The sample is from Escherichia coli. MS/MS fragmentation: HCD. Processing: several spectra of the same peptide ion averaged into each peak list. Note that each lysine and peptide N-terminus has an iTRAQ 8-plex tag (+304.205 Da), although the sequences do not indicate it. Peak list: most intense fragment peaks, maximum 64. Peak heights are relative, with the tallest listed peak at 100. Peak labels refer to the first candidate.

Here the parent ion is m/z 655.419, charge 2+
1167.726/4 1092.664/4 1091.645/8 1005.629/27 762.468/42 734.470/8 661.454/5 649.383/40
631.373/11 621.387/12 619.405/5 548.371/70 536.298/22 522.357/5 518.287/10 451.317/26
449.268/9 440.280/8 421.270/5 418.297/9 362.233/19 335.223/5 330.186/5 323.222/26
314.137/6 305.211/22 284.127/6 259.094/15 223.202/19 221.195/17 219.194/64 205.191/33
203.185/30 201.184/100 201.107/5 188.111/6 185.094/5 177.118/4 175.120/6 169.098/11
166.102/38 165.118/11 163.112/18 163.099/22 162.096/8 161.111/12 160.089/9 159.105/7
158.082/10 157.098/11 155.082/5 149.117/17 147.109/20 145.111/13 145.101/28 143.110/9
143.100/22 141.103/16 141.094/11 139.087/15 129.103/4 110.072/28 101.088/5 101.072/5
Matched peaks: 451.32 -> y1+, 548.37 -> y2+, 661.45 -> y3+, 362.23 -> b1+, 449.27 -> b2+, 536.30 -> b3+, 649.38 -> b4+, 762.47 -> b5+, 518.29 -> b3-H2O+, 631.37 -> b4-H2O+, 421.27 -> a2+, 621.39 -> a4+, 734.47 -> a5+, 305.21 -> whole tag
First choice: GSSLLPK
Probability: 0.99
Modifications: only the fixed ones
Chemical formula: C45[13C]14H104N14[15N]2O16
Monoisotopic mass: 1308.8227 Da
Share of listed intensity explained: 28%
Backbone bonds with an ion: 6 of 6
Protein: Glutamate 5-kinase (proB, P0A7B5)
Residues: 292-298
Species: Escherichia coli
Residues whose order the peaks leave open: none